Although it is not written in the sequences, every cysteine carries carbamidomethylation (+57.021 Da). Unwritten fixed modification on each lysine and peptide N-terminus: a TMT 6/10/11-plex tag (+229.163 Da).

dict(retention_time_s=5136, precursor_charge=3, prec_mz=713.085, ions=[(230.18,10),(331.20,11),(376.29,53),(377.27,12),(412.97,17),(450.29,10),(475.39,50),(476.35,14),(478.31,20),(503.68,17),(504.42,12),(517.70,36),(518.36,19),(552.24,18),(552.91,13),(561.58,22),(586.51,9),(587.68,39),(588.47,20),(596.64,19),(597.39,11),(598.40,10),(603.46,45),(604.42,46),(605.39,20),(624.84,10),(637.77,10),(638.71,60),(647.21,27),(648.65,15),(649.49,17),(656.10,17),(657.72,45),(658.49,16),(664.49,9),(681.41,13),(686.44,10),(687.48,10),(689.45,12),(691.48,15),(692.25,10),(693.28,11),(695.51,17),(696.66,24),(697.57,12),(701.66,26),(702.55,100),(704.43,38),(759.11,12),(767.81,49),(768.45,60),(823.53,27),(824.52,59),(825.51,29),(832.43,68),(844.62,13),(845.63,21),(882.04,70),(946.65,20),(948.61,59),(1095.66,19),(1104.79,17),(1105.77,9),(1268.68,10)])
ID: LQQ(deam)SHPLSATQIQVK
Estimated confidence: 0.35
Runners-up: LQ(deam)QSHPLSATQIQVK 0.30; LQQSHPLSATQ(deam)IQVK 0.15; LQQSHPLSATQIQ(deam)VK 0.10
Too few site-determining ions to place the modification firmly.
Protein: Spectrin alpha chain, non-erythrocytic 1 (SPTAN1, Q13813)
Neutral mass: 2136.233 Da
Peak assignments, taking the likeliest candidate: 376.29 is y1+, 377.27 is y1+ isotope, 412.97 is b5++, 475.39 is y2+, 476.35 is y2+ isotope, 517.70 is b7++, 552.24 is y8++ or b8-H2O++, 561.58 is b8++, 586.51 is y3-NH3+, 603.46 is y3+, 657.72 is y10++, 687.48 is b4+, 702.55 is b11-H2O++, 759.11 is b12-H2O++, 767.81 is b12++, 824.52 is b5+, 825.51 is b5+ isotope, 832.43 is b13++, 844.62 is y5+

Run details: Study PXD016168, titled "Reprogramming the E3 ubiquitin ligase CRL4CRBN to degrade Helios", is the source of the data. Source species: Homo sapiens. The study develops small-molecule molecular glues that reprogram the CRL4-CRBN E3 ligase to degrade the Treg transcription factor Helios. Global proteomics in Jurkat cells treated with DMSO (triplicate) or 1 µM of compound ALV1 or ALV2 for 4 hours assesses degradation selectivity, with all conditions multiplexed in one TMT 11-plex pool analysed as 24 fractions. The sample: run type: fraction series; strain: Jurkat; material: cells; health: T-cell acute lymphoblastic leukemia cell line; time: 4 hours; tmt channels: vehicle (DMSO) x3, ALV1 1 µM, ALV2 1 µM; fraction: 12. Digestion was done with trypsin. Note that the data were acquired on Orbitrap Fusion Lumos with CID fragmentation. Fragment m/z values are accurate only to about 0.5.